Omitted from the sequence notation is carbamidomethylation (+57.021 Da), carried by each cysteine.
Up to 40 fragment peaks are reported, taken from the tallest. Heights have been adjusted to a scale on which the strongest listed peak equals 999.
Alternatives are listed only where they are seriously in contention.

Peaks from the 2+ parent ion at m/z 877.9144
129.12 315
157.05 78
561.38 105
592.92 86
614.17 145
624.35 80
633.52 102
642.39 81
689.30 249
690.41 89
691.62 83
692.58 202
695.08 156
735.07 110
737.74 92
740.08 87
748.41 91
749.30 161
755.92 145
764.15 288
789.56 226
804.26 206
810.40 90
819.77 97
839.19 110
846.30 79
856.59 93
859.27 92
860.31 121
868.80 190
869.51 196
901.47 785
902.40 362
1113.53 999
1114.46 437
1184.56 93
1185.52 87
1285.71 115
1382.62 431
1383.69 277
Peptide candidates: {"EDKPTAPDPDQGESLR": "confident, 99%"}
Monoisotopic mass: 1753.8119 Da
Mass error: +1.4 ppm
Explained intensity: 63%
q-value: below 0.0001
Measured neutral mass: 1753.814 Da
Order not fixed by the main ion series: E1-D2, P7-D8, G12-R16
Matched peaks:
y1-H2O: 157.05
y5: 561.38
y11²⁺: 592.92
b6-H2O: 624.35
b6: 642.39
y6: 689.30
y6+i: 690.41
y14²⁺: 755.92
y7: 804.26
prec-H2O²⁺: 868.80
y8: 901.47
y8+i: 902.40
y10: 1113.53
y10+i: 1114.46
y11: 1184.56
y11+i: 1185.52
y12: 1285.71
y13: 1382.62
y13+i: 1383.69

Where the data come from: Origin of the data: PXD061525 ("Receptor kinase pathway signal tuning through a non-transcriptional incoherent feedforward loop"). Taxon: Arabidopsis thaliana. Experimental condition: treatment: CLE45 peptide; material: roots; dose: 20 nM; time: 3 h treatment; extract: anti-GFP immunoprecipitate, gel lane 15-250 kDa. Cleaved with trypsin. The data come from Orbitrap Fusion. Expect fragment mass errors of up to 0.5 m/z.